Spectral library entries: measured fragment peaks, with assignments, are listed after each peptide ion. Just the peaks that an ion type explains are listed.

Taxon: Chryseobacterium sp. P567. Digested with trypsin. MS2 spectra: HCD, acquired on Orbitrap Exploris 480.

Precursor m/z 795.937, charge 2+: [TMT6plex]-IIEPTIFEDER
120.081 28 immonium F,
158.092 5 y1-NH3,
175.119 36 y1,
199.108 6 internal PT,
227.103 12 internal EP,
230.170 73 tag ion,
287.135 5 y2-NH3,
304.162 100 y2,
315.259 33 a1,
343.254 53 b1,
419.188 9 y3,
428.343 4 a2,
456.338 24 b2,
557.385 6 a3,
585.381 37 b3,
695.301 4 y5,
765.475 4 b5-H2O,
783.481 11 b5,
896.564 8 b6,
1006.483 22 y8,
1135.525 6 y9,
1248.611 12 y10,
1287.704 7 b9
Estimated confidence: probable, 90%

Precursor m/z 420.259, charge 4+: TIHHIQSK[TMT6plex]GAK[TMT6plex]
110.071 99 immonium H,
187.144 100 a2,
215.139 5 b2,
223.155 18 internal IH-CO,
230.170 50 tag ion,
247.130 10 internal HH-CO,
251.150 17 internal IH,
275.125 32 internal HH,
352.198 12 b3,
376.276 41 y1,
388.210 8 internal IHH,
431.300 15 y4++,
442.947 21 y8+++,
447.313 5 y2,
461.262 5 a4,
474.816 55 y5++,
488.633 23 y9+++,
489.257 8 b4,
504.335 21 y3,
529.838 5 y6-H2O++,
530.332 19 y6-NH3++,
538.845 64 y6++,
595.387 67 y7++,
663.917 24 y8++,
686.442 8 internal IQSK[TMT6plex]
Estimated confidence: confident, 99%

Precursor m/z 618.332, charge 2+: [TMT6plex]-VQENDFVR
112.087 4 immonium R-NH3,
120.081 36 immonium F,
158.092 9 y1-NH3,
175.119 55 y1,
219.149 5 internal FV-CO,
230.170 49 tag ion,
247.144 3 internal FV,
257.161 9 y2-NH3,
274.187 5 y2,
301.244 18 a1,
329.238 23 b1,
404.228 4 y3-NH3,
421.255 61 y3,
457.297 16 b2,
519.255 3 y4-NH3,
536.282 3 y4,
558.345 4 a3,
586.339 16 b3,
609.326 4 p-H2O++,
609.821 11 p-NH3++,
633.297 3 y5-NH3,
650.325 14 y5,
700.382 9 b4,
779.369 7 y6,
798.381 4 b5-NH3,
815.408 100 b5,
889.415 4 y7-H2O,
890.400 7 y7-NH3,
907.425 22 y7,
934.482 9 a6,
945.446 3 b6-NH3,
962.476 36 b6,
1033.546 3 a7,
1061.537 10 b7
Estimated confidence: confident, 99%